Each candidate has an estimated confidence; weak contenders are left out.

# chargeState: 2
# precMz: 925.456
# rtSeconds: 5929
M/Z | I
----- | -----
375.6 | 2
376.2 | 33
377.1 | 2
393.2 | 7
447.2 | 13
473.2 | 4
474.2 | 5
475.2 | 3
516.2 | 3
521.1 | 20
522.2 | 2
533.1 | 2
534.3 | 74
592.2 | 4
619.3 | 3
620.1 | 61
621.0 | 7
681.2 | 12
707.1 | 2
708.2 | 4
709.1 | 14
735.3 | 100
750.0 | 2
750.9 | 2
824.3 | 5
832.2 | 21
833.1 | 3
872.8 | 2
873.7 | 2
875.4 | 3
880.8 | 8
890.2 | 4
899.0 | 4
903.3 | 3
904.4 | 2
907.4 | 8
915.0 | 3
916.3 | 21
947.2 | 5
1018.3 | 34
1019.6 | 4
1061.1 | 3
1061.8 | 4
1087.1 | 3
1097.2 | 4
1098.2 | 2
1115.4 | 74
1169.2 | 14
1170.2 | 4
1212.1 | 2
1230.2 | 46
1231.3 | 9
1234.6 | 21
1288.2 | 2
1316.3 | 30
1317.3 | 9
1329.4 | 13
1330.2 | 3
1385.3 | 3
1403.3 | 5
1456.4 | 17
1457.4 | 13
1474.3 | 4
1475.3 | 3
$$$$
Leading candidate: [TMT6plex]-YQVDPDAC[Trioxidation]FSAK[TMT6plex] - probable
PTMs: a TMT 6/10/11-plex tag on the N-terminus, trioxidation on C8 and a TMT 6/10/11-plex tag on K12
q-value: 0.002
Organism: Mus musculus
Neutral mass: 1848.897 Da
Peak annotations:
- y1, 376.2
- y2, 447.2
- y3, 534.3
- y4, 681.2
- y6, 903.3
- y7, 1018.3
- y8, 1115.4
- y9, 1230.2
- y10, 1329.4
- b1, 393.2
- b2, 521.1
- b3, 620.1
- b4, 735.3
- b6, 947.2
- b8, 1169.2
- b9, 1316.3
- b10, 1403.3
- b11, 1474.3
- y3-H2O, 516.2
- y8-H2O, 1097.2
- b10-H2O, 1385.3
- b11-H2O, 1456.4
- a3, 592.2
- a4, 707.1
- y5 or b5, 832.2
- p-H2O^2, 916.3
- y1 iso1, 377.1
- b2 iso1, 522.2
- b3 iso1, 621.0
- b8 iso1, 1170.2
- y9 iso1, 1231.3
- b9 iso1, 1317.3
- y10 iso1, 1330.2
- b11 iso1, 1475.3

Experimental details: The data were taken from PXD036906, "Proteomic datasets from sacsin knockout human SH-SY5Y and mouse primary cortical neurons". The sample was sourced from Mus musculus. For digestion, trypsin was used. Precursors were fragmented using CID. Low-resolution MS/MS; allow 0.5 m/z on fragment masses.